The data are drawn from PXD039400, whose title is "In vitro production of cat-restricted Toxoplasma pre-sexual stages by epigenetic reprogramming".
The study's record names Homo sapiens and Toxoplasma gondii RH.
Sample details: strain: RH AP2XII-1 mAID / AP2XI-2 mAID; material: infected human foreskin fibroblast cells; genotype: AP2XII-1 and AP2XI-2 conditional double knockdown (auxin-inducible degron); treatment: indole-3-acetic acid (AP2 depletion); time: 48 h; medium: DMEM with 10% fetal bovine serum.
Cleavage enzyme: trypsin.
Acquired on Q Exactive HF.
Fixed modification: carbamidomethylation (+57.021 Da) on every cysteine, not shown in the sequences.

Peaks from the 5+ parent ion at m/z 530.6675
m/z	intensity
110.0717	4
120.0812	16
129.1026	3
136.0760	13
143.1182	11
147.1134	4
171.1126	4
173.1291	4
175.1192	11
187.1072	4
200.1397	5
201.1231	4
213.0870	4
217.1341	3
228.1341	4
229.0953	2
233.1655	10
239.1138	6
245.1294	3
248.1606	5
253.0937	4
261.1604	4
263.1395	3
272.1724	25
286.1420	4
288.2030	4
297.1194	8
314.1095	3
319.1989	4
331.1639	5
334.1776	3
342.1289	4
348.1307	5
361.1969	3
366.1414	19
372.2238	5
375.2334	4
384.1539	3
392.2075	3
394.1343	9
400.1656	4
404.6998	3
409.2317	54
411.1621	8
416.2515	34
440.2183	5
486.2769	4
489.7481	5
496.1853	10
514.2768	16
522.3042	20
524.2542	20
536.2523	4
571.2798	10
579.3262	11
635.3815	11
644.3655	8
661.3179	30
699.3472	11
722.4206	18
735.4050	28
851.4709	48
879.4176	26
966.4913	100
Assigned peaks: 175.1192: y1; 409.2317: y3; 524.2542: y4; 661.3179: y5; 331.1639: y5²⁺; 404.6998: y6²⁺; 879.4176: y7; 440.2183: y7²⁺; 489.7481: y8²⁺; 571.2798: y9²⁺; 261.1604: b2; 392.2075: y3-NH3; 233.1655: a2; 334.1776: int. YVA; 400.1656: int. FHD; 110.0717: H immonium; 120.0812: F immonium; 136.0760: Y immonium
Sequence: FLQTQDDRPFFLYVAFHDPHR [0.90]
Molecular formula: C125H173N33O32
Monoisotopic mass: 2648.2924 Da
Precursor error: +3.3 ppm
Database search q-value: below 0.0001
Protein: N-sulphoglucosamine sulphohydrolase (SGSH, P51688)
Location: 162-182
Organism: Homo sapiens
Neutral mass: 2648.301 Da
Order not fixed by the main ion series: F1-L2, Q3-L12, P19-H20